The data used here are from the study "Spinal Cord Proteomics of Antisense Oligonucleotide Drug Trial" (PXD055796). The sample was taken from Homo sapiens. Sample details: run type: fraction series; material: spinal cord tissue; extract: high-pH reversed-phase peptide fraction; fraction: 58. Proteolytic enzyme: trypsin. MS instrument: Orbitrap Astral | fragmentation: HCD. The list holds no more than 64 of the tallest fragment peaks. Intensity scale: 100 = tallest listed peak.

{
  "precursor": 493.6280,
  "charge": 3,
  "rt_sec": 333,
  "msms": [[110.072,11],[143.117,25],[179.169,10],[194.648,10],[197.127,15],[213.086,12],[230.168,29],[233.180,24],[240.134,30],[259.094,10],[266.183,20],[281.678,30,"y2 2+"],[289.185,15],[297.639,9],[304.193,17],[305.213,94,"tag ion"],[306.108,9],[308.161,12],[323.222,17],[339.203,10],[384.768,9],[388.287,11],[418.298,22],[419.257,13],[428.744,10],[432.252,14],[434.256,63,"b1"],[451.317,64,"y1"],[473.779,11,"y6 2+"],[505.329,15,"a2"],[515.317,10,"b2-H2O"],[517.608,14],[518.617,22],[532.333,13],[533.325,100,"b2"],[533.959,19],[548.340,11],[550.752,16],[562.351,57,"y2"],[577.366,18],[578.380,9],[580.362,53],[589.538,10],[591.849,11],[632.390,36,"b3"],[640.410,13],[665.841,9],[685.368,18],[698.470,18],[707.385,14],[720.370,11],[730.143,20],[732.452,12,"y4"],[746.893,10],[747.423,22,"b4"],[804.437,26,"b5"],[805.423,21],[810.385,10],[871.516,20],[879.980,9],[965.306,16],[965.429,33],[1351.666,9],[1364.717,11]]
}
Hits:
1. [TMTpro]-EVVDGLE[Dehydrated]K[TMTpro] 75%
2. another sequence or form 25%